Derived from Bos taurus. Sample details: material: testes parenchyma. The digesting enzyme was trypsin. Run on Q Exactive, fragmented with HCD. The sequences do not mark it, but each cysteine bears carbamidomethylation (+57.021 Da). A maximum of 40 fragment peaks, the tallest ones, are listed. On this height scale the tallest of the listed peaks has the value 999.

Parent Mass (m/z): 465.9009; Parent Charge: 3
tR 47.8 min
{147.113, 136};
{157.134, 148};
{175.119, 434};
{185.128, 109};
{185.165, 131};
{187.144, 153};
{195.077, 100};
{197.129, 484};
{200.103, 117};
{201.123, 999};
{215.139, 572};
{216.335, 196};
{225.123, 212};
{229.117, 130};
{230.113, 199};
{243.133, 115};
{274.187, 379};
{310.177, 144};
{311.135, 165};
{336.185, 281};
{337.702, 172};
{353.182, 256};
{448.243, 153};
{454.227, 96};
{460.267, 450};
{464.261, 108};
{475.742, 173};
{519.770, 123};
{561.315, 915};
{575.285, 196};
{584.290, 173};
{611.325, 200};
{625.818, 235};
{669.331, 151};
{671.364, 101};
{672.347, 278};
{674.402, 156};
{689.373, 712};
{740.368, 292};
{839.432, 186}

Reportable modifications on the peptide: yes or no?
No reportable modification.

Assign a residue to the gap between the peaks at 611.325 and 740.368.
The residue matching the gap of 129.043 is glutamate (E), residue mass 129.043.

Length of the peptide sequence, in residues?
Residues: 12.

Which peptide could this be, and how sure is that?
DIEAQVEHEGLR
Assignment confidence: 99%

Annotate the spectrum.
ion	m/z
y1+	175.119
a2+	201.123
b2+	229.117
y8-NH3++	475.742
y9++	519.770
y10-H2O++	575.285
y10++	584.290
y5+	611.325
y6+	740.368
y7+	839.432